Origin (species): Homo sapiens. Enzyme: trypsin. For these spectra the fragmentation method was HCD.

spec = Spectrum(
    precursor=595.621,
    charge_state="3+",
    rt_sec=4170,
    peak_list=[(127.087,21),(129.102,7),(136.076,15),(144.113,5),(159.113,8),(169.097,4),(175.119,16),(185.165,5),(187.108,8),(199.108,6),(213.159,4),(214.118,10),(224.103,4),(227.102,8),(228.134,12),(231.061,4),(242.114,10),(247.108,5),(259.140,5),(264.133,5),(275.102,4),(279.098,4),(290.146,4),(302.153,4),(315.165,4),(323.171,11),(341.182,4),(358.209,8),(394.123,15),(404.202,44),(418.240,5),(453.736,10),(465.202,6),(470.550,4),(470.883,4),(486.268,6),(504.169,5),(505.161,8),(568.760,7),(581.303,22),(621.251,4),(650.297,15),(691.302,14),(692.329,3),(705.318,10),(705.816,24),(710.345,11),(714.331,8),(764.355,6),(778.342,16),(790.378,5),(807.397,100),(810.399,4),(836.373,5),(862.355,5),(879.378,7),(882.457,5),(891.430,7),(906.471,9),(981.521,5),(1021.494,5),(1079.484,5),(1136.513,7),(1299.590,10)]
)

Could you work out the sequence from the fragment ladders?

The precursor appears at m/z 595.621 with charge 3+; its neutral mass is 1783.841 Da.

For the y series, read from the C-terminus and start from water plus a proton (19.018):
y1 175.119: +156.101 = R
y2 290.146: +115.027 = D
y3 418.240: +128.094 = K
y4 581.303: +163.063 = Y
y5 710.345: +129.042 = E
y6 807.397: +97.052 = P
y7 906.471: +99.074 = V
y8 1021.494: +115.023 = D
y9 1136.513: +115.019 = D
y10 1299.590: +163.077 = Y
Step from the final y ion to the whole peptide (MH+): 485.26 = a gap (residues unknown)

b series, N-terminal end first, starting from the mass of a proton (1.007):
b? 259.140: +258.133 = a gap (residues unknown)
b? 358.209: +99.069 = V
b? 486.268: +128.059 = Q
b? 764.355: +278.087 = tentatively D + Y, or M + M(+15.99), order unknown
b? 879.378: +115.023 = D

Combined: (258.133 Da)VQYDDVPEYKDR. These steps give only the mass of each gap.

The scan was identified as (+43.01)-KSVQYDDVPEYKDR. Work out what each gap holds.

258.133 = (+43.01)-KS (calculated 258.133)
Calculated mass 1783.838 Da; observed 1783.841 Da.

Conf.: secure, 99%
Marked peaks:
imm. Y 136.076
a_1 144.113
internal SV-CO 159.113
internal SV-H2O 169.097
y_1 175.119
internal SV 187.108
internal PE-CO 199.108
internal PE 227.102
internal VQ 228.134
internal DD 231.061
b_2-NH3 242.114
b_2 259.140
internal YD 279.098
y_2 290.146
internal SVQ 315.165
b_3-NH3 341.182
b_3 358.209
internal YDD 394.123
y_6++ 404.202
y_3 418.240
y_7++ 453.736
b_4 486.268
y_9++ 568.760
y_4 581.303
y_10++ 650.297
y_5-H2O 692.329
y_11-H2O++ 705.318
y_11-NH3++ 705.816
y_5 710.345
y_11++ 714.331
b_6 764.355
y_6-NH3 790.378
y_6 807.397
b_7-NH3 862.355
b_7 879.378
y_7 906.471
y_8 1021.494
y_9 1136.513
y_10 1299.590